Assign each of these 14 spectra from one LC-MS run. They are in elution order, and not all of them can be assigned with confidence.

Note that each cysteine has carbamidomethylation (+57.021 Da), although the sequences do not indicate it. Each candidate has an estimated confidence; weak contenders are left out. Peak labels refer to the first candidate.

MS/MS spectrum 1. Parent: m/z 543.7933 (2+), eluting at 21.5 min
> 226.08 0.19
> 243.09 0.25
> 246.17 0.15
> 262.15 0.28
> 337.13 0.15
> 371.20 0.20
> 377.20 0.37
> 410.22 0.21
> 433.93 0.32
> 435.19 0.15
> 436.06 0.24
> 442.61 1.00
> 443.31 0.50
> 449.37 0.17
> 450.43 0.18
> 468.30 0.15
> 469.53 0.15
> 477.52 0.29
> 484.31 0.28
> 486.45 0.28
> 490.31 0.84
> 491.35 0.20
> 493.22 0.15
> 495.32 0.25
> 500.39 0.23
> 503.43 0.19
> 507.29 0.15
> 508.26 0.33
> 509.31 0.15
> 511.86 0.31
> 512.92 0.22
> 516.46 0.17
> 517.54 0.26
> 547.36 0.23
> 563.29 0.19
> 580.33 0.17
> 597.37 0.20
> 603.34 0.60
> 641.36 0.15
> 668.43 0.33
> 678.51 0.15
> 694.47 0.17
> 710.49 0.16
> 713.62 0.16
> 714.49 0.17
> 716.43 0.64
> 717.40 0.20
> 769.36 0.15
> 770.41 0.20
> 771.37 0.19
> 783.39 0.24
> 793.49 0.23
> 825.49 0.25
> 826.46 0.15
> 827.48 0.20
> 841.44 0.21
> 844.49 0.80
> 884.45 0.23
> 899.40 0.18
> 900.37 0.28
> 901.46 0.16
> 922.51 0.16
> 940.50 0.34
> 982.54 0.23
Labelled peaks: 490.31 = y4+; 844.49 = y7+; 716.43 = y6+; 603.34 = y5+; 377.20 = y3+; 940.50 = b8+; 484.31 = b4+; 262.15 = y2+; 825.49 = b7+; 243.09 = b2+; 491.35 = y4+ 13C; 597.37 = b5+; 717.40 = y6+ 13C; 827.48 = y7-NH3+; 371.20 = b3+; 226.08 = b2-NH3+; 580.33 = b5-NH3+; 922.51 = b8-H2O+; 710.49 = b6+
Potential peptides:
#1 NQQLILDN[+0.9840]K (near certain, 99%)
Error: +0.3 ppm

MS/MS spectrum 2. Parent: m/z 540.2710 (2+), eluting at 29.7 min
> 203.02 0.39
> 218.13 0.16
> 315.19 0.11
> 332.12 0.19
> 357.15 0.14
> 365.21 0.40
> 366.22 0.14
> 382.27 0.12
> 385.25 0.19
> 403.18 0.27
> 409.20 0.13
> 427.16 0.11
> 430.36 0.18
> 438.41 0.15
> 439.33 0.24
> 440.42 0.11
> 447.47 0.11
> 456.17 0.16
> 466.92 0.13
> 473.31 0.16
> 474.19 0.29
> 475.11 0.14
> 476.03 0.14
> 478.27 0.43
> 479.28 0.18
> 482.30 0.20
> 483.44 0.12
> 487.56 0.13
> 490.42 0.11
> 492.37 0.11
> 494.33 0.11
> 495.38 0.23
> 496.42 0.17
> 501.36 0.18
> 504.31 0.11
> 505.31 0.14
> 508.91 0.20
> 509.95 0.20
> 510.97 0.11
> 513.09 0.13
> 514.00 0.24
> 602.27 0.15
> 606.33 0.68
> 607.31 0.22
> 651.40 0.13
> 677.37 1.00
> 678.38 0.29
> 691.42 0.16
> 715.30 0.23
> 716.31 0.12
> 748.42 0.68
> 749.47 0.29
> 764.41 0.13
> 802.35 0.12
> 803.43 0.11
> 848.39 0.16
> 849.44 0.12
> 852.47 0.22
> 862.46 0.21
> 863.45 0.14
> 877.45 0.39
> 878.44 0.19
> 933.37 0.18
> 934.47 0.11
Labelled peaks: 677.37 = y6+; 606.33 = y5+; 748.42 = y7+; 478.27 = y4+; 365.21 = y3+; 877.45 = y8+; 203.02 = b2+; 678.38 = y6+ 13C; 749.47 = y7+ 13C; 474.19 = b5+; 403.18 = b4+; 439.33 = y8++; 715.30 = b7+; 607.31 = y5+ 13C; 862.46 = b8+; 878.44 = y8+ 13C; 332.12 = b3+; 933.37 = b9+; 479.28 = y4+ 13C; 456.17 = b5-H2O+; 218.13 = y2+; 602.27 = b6+; 863.45 = b8+ 13C; 366.22 = y3+ 13C; 716.31 = b7+ 13C; 934.47 = b9+ 13C
Potential peptides:
#1 SDEAAQIFAK (near certain, 99%)
Error: -1.9 ppm

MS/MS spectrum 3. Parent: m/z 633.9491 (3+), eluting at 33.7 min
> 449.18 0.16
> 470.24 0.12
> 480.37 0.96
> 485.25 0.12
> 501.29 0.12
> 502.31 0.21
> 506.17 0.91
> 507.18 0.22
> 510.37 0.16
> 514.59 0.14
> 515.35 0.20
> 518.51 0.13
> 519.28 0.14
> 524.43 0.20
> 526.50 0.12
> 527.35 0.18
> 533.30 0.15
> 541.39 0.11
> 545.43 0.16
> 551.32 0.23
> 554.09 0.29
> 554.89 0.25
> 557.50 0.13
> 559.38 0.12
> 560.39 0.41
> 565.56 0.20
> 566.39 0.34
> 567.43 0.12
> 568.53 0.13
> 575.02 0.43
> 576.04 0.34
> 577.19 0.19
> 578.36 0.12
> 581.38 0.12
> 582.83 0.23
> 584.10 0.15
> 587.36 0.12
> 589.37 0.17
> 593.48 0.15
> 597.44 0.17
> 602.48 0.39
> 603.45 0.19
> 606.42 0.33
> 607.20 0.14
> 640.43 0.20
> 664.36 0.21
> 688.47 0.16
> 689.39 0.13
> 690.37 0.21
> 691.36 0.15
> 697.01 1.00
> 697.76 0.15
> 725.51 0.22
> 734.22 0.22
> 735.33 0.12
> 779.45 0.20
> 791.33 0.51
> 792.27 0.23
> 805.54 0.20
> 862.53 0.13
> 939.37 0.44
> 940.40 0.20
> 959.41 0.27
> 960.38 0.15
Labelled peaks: 697.01 = b13++; 480.37 = y10++; 506.17 = y5+; 791.33 = y8+; 939.37 = b8+; 560.39 = y11++; 959.41 = y10+; 551.32 = b5+ or y11-H2O++; 582.83 = b11++; 792.27 = y8+ 13C; 725.51 = b14++; 734.22 = y7+; 507.18 = y5+ 13C; 664.36 = b6+; 805.54 = b15++; 940.40 = b8+ 13C; 640.43 = b12++; 449.18 = y4+; 960.38 = y10+ 13C; 862.53 = b17++; 735.33 = y7+ 13C
Potential peptides:
#1 HIGQDIDCPAGDLGCGGR with an M+2 precursor (near certain, 99%)

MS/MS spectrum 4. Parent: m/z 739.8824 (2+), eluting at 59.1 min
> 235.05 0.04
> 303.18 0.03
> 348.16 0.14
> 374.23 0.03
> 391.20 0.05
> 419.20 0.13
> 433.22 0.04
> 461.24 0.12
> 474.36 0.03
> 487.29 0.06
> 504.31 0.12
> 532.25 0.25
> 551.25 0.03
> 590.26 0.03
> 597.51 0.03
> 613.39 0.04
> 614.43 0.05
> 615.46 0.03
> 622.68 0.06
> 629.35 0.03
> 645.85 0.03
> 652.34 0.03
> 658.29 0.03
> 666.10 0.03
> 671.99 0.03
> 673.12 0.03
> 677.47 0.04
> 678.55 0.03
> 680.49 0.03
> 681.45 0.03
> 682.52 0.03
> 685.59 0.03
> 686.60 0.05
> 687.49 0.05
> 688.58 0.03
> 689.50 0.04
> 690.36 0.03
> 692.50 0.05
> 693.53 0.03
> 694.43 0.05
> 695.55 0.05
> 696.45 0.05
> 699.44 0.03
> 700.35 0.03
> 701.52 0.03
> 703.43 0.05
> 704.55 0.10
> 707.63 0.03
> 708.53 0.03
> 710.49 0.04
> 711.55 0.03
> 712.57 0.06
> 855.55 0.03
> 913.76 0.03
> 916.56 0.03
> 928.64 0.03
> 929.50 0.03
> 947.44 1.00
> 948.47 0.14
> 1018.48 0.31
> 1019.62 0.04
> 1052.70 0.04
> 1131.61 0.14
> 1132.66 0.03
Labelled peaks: 947.44 = y9+; 1018.48 = y10+; 532.25 = b5+; 1131.61 = y11+; 348.16 = b3+; 948.47 = y9+ 13C; 461.24 = b4+; 504.31 = a5+; 704.55 = y13++; 1019.62 = y10+ 13C; 235.05 = b2+; 551.25 = y5+; 929.50 = y9-H2O+; 928.64 = b9+; 629.35 = b6+; 1132.66 = y11+ 13C
Potential peptides:
#1 AYIIAPQ[+0.9840]GLTDGMK (very likely, 95%)
Error: +1.1 ppm

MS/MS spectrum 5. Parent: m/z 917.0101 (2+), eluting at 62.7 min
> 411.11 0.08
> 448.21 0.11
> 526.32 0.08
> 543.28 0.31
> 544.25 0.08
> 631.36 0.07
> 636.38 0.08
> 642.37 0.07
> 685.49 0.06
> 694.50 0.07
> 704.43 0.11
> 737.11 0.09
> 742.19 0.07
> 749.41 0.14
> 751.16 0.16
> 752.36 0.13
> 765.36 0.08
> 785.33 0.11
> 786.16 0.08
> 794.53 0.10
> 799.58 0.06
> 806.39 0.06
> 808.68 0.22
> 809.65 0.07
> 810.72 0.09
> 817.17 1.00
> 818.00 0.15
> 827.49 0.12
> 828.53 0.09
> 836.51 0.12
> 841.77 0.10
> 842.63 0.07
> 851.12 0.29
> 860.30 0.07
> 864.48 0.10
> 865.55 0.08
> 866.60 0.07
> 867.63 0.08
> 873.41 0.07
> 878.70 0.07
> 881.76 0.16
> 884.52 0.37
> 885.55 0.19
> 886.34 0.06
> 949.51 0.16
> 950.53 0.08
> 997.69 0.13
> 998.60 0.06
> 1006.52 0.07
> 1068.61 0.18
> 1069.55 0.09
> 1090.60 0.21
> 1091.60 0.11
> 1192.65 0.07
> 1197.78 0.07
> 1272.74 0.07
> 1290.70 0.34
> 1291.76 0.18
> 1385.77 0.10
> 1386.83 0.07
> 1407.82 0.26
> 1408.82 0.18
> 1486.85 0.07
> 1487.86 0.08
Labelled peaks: 817.17 = y16++; 884.52 = y9+; 1290.70 = b13+; 543.28 = y5+; 851.12 = b17++; 1407.82 = y14+; 885.55 = y9+ 13C; 1408.82 = y14+ 13C; 1291.76 = b13+ 13C; 1068.61 = y11+; 949.51 = b9+; 881.76 = y17++; 997.69 = y10+; 827.49 = y8+; 836.51 = b8+; 704.43 = y14++; 794.53 = b16++; 1069.55 = y11+ 13C; 765.36 = b7+; 544.25 = y5+ 13C; 1487.86 = b15+ 13C; 636.38 = b6+; 867.63 = y9-NH3+; 950.53 = b9+ 13C; 526.32 = y5-NH3+; 1486.85 = b15+; 1006.52 = b10+; 1272.74 = b13-H2O+; 642.37 = y6+; 694.50 = b14++; 1197.78 = y12+; 998.60 = y10+ 13C
Potential peptides:
#1 AEPQPLEAIGGKVPVTIN (near certain, 99%)
Error: +0.7 ppm

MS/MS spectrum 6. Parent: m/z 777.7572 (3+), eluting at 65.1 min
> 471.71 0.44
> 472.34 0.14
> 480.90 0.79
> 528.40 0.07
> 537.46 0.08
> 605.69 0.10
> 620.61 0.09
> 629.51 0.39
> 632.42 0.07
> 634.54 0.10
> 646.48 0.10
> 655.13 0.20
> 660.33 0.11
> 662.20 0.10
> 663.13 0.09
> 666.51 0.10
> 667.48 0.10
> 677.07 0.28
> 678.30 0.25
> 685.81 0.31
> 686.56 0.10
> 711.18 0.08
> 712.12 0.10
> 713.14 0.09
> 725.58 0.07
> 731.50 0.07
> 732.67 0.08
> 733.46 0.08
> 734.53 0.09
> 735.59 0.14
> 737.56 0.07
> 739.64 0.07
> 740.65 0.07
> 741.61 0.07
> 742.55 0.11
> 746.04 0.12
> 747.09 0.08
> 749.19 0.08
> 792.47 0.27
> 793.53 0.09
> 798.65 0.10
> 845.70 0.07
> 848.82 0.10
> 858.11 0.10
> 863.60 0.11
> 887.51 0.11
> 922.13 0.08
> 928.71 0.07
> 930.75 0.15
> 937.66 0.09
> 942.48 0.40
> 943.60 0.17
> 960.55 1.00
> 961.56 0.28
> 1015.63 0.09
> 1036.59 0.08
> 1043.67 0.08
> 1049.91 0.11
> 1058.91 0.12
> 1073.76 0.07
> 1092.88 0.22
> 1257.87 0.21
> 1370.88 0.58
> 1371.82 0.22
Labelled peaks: none
Potential peptides: not identified

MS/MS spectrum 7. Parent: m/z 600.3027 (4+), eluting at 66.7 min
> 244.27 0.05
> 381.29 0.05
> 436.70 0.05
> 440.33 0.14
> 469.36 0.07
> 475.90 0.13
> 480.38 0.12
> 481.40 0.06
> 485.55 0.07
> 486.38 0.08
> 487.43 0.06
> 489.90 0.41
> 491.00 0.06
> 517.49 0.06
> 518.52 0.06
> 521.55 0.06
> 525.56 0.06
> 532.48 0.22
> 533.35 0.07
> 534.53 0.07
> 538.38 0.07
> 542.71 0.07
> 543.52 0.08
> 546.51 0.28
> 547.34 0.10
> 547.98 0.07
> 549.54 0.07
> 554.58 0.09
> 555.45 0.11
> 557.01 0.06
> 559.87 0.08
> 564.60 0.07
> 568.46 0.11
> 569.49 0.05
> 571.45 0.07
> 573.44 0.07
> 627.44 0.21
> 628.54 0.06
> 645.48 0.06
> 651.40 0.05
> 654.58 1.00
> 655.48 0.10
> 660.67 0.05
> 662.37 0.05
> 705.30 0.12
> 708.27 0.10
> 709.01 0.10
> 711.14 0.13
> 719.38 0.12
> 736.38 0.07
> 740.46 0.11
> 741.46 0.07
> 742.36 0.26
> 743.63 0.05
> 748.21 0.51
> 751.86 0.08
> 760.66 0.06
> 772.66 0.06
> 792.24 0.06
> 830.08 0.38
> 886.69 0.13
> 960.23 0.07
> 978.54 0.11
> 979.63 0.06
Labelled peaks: none
Potential peptides: no confident match

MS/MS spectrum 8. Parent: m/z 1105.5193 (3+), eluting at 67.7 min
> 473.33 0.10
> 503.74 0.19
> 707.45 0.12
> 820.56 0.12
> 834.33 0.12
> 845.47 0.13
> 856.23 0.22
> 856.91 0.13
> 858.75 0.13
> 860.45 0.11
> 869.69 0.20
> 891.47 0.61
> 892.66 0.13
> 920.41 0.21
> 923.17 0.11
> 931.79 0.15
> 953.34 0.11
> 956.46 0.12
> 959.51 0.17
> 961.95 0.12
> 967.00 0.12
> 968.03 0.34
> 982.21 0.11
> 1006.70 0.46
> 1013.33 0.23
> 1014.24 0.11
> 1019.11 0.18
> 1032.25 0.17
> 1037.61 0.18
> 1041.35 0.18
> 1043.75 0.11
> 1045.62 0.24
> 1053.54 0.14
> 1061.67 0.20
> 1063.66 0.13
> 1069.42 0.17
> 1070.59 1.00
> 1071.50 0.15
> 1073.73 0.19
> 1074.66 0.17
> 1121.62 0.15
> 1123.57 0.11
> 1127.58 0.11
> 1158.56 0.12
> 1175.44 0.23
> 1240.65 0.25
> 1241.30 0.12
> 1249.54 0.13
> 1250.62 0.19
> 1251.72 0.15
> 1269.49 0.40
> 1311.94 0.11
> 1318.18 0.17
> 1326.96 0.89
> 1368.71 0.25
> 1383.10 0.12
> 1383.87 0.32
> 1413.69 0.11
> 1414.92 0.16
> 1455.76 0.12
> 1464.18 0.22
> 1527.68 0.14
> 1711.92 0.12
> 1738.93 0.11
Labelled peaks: 1070.59 = y18++; 1326.96 = y23++; 891.47 = y8+; 1006.70 = y9+; 1269.49 = y22++; 1383.87 = y24++; 1240.65 = y21++; 1013.33 = y17++; 1175.44 = b11+; 1464.18 = y25++; 920.41 = y16++; 1061.67 = y18-H2O++; 1250.62 = y11+; 503.74 = y9++; 1121.62 = y10+; 1251.72 = y11+ 13C; 1527.68 = y13+; 856.91 = y15++; 892.66 = y8+ 13C; 834.33 = y7+; 1711.92 = y15+; 707.45 = y12++; 1413.69 = y12+; 1043.75 = y27+++; 473.33 = y4+
Potential peptides:
#1 VSDSCNN[+0.9840]GNLINWQALNYEDN[+0.9840]GYVVTKPK (toss-up, 60%)
#2 VSDSCNNGNLINWQALNYEDN[+0.9840]GYVVTKPK with an M+1 precursor (long shot, 15%)
#3 VSDSCNNGNLIN[+0.9840]WQALNYEDN[+0.9840]GYVVTKPK (long shot, 10%)
#4 VSDSCNNGN[+0.9840]LINWQALNYEDN[+0.9840]GYVVTKPK (long shot, 5%)

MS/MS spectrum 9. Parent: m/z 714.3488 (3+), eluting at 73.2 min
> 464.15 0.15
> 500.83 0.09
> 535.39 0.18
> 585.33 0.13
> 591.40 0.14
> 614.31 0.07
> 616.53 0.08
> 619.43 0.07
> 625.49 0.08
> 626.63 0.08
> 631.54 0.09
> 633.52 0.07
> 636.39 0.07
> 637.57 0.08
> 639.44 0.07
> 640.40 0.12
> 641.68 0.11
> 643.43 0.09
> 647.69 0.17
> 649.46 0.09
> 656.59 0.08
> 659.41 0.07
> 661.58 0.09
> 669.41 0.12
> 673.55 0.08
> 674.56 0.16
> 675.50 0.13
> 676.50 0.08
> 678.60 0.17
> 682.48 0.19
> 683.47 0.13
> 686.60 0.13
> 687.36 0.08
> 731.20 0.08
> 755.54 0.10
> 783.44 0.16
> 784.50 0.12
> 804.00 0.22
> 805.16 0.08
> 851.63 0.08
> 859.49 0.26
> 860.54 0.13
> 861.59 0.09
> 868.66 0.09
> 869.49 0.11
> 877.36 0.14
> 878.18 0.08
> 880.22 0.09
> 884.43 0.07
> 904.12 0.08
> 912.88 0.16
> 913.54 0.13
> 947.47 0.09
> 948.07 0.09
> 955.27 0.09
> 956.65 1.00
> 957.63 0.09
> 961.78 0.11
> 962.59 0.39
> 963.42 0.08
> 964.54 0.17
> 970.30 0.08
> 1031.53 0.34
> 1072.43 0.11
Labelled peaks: none
Potential peptides: unknown

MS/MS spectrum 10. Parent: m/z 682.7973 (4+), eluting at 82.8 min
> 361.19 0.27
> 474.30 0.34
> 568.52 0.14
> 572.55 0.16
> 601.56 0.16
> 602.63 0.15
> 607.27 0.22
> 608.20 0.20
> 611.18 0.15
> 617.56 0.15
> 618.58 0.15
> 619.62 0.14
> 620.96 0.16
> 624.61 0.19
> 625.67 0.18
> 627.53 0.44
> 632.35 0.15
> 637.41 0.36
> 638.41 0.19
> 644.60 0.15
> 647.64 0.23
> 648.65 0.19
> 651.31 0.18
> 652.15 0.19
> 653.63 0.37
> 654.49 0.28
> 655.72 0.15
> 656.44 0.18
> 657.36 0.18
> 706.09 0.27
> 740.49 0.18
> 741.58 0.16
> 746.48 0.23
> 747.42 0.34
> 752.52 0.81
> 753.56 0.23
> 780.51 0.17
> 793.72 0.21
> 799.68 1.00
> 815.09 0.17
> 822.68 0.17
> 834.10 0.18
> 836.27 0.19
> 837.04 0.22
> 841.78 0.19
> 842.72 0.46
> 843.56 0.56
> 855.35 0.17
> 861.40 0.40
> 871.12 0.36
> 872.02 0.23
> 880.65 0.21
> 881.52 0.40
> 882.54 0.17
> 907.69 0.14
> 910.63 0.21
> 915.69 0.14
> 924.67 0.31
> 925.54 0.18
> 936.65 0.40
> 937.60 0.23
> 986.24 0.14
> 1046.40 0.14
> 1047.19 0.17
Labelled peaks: 752.52 = y5+; 842.72 = b17++; 936.65 = y15++; 881.52 = y6+; 871.12 = y14++; 637.41 = y4+; 474.30 = y3+; 924.67 = b18++; 361.19 = y2+; 706.09 = b14++; 753.56 = y5+ 13C; 638.41 = y4+ 13C; 834.10 = b17-H2O++; 882.54 = y6+ 13C; 620.96 = b12++; 986.24 = y16++; 1046.40 = b20++
Potential peptides:
#1 FGQGTGPIVMDDVACGGYEDYLWR + a sodium ion in place of a proton (+21.982 Da) (site open) (toss-up, 40%)
#2 none of these (toss-up, 60%)

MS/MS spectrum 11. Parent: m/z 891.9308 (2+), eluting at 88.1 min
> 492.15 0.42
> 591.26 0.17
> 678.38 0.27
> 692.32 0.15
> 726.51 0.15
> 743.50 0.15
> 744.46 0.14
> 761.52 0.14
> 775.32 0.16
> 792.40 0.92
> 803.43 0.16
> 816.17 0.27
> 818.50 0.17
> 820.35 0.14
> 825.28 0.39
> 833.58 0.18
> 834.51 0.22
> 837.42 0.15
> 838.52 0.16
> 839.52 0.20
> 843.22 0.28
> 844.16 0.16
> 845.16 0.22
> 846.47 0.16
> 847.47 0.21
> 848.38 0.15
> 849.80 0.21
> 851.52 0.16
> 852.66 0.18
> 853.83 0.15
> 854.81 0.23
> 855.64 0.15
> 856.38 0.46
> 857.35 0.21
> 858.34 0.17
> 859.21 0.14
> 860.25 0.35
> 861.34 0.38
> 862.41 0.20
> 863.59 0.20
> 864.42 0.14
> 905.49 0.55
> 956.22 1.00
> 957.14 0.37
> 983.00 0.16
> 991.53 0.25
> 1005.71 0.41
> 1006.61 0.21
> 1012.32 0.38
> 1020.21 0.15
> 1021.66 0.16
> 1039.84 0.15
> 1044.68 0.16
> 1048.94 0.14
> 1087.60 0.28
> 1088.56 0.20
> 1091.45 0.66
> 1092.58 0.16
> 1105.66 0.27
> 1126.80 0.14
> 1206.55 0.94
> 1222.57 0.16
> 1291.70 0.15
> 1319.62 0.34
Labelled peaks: 1206.55 = y10+; 792.40 = y7+; 1091.45 = y9+; 905.49 = y8+; 492.15 = y4+; 1319.62 = y11+; 1087.60 = b9-H2O+; 678.38 = y6+; 1105.66 = b9+; 991.53 = b8+; 591.26 = y5+; 1092.58 = y9+ 13C; 775.32 = y7-NH3+; 1291.70 = b11+; 692.32 = b6+
Potential peptides:
#1 VSNYIDWINSVMARN[+0.9840] (near certain, 98%)
Error: +3.6 ppm

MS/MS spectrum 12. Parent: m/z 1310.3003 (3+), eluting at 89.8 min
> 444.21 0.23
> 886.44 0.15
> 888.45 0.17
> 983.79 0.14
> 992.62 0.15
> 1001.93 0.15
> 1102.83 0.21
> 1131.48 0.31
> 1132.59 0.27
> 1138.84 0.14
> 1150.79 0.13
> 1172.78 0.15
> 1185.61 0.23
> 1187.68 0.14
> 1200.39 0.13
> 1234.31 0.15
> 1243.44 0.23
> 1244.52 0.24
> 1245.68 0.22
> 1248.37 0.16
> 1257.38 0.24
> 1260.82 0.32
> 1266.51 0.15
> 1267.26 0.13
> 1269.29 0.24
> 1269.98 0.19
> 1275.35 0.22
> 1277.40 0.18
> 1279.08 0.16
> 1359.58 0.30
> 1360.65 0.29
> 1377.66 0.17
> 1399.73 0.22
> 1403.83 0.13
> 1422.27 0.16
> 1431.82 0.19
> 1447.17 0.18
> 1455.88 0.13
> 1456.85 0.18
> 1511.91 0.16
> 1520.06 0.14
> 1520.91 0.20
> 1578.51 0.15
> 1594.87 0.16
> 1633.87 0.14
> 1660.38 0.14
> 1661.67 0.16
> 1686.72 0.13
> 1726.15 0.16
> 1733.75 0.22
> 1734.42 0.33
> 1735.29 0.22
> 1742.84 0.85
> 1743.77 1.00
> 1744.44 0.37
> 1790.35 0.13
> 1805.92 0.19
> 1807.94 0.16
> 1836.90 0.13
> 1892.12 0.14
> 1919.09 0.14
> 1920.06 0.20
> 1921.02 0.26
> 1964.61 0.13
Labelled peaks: none
Potential peptides: no reliable match

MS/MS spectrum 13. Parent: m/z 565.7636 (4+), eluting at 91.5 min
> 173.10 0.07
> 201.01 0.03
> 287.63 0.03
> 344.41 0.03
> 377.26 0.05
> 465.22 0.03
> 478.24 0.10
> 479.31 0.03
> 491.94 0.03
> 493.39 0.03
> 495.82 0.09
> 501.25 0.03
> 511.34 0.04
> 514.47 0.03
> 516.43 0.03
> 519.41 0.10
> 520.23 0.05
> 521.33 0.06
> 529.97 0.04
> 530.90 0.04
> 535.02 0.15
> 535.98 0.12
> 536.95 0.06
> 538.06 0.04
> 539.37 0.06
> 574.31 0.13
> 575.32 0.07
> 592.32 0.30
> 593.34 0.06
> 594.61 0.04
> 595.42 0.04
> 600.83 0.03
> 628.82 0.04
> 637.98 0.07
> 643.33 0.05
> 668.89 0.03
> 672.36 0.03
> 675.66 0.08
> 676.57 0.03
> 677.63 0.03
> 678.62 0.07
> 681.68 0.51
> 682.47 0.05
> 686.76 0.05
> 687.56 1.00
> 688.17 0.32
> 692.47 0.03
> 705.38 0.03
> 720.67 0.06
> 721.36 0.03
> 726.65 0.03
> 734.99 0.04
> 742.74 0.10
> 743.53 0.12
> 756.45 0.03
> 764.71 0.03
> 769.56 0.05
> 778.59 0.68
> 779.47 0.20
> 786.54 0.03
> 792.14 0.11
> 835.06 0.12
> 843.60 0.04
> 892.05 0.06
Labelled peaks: 778.59 = b14++; 592.32 = y5+; 574.31 = y5-H2O+; 835.06 = b15++; 478.24 = y4+; 173.10 = a2+; 593.34 = y5+ 13C; 377.26 = y3+; 643.33 = y11++; 201.01 = b2+; 479.31 = y4+ 13C; 705.38 = y6+
Potential peptides:
#1 TVMEALNTDLVCDAINTAMR with a sodium ion in place of a proton (+21.982 Da); the site is not settled (toss-up, 40%)
#2 none of these (toss-up, 60%)

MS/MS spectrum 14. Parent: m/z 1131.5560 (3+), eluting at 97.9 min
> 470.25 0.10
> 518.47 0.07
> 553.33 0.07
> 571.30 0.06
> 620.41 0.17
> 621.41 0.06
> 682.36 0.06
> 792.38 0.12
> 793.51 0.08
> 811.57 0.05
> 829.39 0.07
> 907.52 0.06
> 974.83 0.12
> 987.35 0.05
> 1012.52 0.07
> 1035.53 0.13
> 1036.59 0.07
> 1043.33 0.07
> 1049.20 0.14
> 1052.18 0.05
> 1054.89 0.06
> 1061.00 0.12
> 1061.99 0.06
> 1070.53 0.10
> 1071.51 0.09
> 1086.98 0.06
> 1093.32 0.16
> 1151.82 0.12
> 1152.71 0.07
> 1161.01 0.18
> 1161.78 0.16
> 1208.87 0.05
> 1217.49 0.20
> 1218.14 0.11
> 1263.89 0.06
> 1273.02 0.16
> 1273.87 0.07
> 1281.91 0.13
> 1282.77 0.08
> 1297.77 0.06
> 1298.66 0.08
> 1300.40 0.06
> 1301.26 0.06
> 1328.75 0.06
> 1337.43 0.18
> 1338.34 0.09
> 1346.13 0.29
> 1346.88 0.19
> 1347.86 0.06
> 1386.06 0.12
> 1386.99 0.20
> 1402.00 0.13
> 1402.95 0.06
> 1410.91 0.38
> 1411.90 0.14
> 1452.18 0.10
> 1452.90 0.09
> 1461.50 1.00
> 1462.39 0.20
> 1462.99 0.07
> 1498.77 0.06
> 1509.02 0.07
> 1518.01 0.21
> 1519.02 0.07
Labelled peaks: none
Potential peptides: no peptide assigned

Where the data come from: Sample conditions: organism: Mus musculus gut microbiota; material: stool; treatment: 15N-labelled diet; mixture: labelled sample plus unlabelled day 0 reference. The protease here was trypsin. The mass spectrometer used was LTQ Orbitrap Elite, with CID as the fragmentation method. Low-resolution MS/MS; allow 0.5 m/z on fragment masses.